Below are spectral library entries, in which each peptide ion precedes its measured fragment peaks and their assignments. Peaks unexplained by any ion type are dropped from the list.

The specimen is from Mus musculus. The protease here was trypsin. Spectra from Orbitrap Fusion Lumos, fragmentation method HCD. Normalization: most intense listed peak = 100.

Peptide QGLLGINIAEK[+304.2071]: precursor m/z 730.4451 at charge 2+
1161.718 8 (y8)
1048.633 33 (y7)
991.616 10 (y6)
878.527 61 (y5)
861.502 6 (y5-NH3)
792.463 5 (b8-NH3)
791.478 3 (b8-H2O)
764.484 30 (y4)
721.440 13 (prec-H2O^2)
679.378 6 (b7-NH3)
678.394 6 (b7-H2O)
651.400 100 (y3)
633.390 4 (y3-H2O)
582.362 3 (b6)
580.363 45 (y2)
565.336 4 (b6-NH3)
564.351 4 (b6-H2O)
562.353 6 (y2-H2O)
554.367 5 (a6)
469.277 9 (b5)
452.251 37 (b5-NH3)
451.320 46 (y1)
451.268 6 (b5-H2O)
441.282 8 (a5)
412.256 4 (b4)
398.240 9 (LGIN internal)
395.229 18 (b4-NH3)
394.245 5 (b4-H2O)
384.260 3 (a4)
341.218 8 (INI internal)
305.215 8 (intact tag)
299.172 59 (b3)
285.156 10 (GIN internal)
284.197 8 (GLL internal)
282.145 14 (b3-NH3)
281.161 9 (b3-H2O)
271.177 6 (a3)
228.134 9 (IN internal)
200.139 6 (IN-CO internal)
186.087 22 (b2)
171.113 5 (GL internal)
169.061 3 (b2-NH3)
168.077 7 (b2-H2O)
143.118 5 (GL-CO internal)
Confidence: 0.99

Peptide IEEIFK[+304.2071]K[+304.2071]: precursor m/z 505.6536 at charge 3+
822.502 4 (EIFK[+304.2071] internal)
701.434 15 (y6^2)
693.465 3 (IFK[+304.2071] internal)
692.429 3 (y6-H2O^2)
636.913 41 (y5^2)
627.907 8 (y5-H2O^2)
580.378 9 (FK[+304.2071] internal)
572.391 33 (y4^2)
515.849 100 (y3^2)
451.320 66 (y1)
442.315 54 (y2^2)
372.176 42 (b3)
354.166 6 (b3-H2O)
344.180 3 (a3)
305.214 25 (intact tag)
261.160 3 (IF internal)
259.093 20 (EE internal)
243.134 87 (b2)
241.082 7 (EE-H2O internal)
233.165 3 (IF-CO internal)
231.098 4 (EE-CO internal)
215.139 85 (a2)
120.081 17 (Imm-F)
102.055 6 (Imm-E)
Confidence: 0.99